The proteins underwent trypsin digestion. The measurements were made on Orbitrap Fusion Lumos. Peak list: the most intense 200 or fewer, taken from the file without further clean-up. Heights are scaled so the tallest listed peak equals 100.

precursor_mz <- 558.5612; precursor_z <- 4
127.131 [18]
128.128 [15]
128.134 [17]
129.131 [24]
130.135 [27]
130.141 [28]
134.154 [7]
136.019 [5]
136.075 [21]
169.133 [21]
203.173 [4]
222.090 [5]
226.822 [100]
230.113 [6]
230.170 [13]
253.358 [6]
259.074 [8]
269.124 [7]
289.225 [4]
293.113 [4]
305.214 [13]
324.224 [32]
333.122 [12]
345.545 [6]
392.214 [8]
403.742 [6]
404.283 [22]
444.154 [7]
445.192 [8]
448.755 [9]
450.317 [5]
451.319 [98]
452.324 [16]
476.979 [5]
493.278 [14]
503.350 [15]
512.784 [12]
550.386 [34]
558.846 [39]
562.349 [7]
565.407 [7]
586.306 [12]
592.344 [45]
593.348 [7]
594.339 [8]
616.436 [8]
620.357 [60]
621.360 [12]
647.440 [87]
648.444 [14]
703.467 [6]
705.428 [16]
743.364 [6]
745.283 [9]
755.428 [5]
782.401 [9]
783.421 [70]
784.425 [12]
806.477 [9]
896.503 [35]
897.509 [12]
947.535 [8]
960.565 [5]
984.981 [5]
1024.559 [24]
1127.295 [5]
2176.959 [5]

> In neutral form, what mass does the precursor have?
Applying (m/z − 1.00728) × 4 yields 2230.216 Da.

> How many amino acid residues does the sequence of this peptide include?
Residue count: 14.

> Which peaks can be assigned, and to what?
[(451.319, "y1 +K(+304.21)"), (550.386, "y2 +V"), (647.440, "y3 +P"), (324.224, "y3²⁺"), (404.283, "b1 +(+304.21)-V"), (620.357, "b3 +TD"), (783.421, "b4 +Y"), (896.503, "b5 +L"), (1024.559, "b6 +Q"), (755.428, "a4"), (333.122, "internal QM(+15.99)G"), (136.075, "imm. Y"), (305.214, "intact tag"), (127.131, "reporter"), (128.128, "reporter"), (128.134, "reporter"), (129.131, "reporter"), (130.135, "reporter"), (130.141, "reporter"), (134.154, "reporter"), (452.324, "y1 isotope"), (621.360, "b3 isotope"), (648.444, "y3 isotope"), (784.425, "b4 isotope"), (897.509, "b5 isotope")]

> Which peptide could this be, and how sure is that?
(+304.21)-VTDYLQM(+15.99)GQEVPVK(+304.21) - 99%

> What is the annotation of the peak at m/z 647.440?
m/z 647.440 is due to y3, that is, the last 3 residues (PVK), charge 1+.

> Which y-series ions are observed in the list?
y1, y2 and y3.

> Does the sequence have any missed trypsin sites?
No site was missed.

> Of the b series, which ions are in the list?
b1, b3, b4, b5 and b6.